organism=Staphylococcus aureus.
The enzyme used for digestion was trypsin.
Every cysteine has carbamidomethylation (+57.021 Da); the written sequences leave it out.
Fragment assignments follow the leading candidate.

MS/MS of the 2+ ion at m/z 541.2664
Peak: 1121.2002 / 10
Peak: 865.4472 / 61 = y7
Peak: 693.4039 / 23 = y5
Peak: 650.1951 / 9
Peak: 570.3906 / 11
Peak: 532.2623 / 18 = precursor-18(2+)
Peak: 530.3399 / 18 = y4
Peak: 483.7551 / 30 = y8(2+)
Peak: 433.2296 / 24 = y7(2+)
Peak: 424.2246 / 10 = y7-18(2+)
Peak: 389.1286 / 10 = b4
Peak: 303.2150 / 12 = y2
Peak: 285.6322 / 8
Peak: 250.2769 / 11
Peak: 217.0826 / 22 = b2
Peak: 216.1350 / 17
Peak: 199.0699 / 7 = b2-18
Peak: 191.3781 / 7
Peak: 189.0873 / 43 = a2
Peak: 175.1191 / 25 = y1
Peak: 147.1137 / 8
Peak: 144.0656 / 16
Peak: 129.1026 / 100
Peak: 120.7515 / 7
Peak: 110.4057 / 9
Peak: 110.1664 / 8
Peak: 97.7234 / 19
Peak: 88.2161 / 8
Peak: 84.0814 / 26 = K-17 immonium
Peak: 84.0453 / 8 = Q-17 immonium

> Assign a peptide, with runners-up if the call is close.
DTGDYQVKR
Estimated confidence: 0.99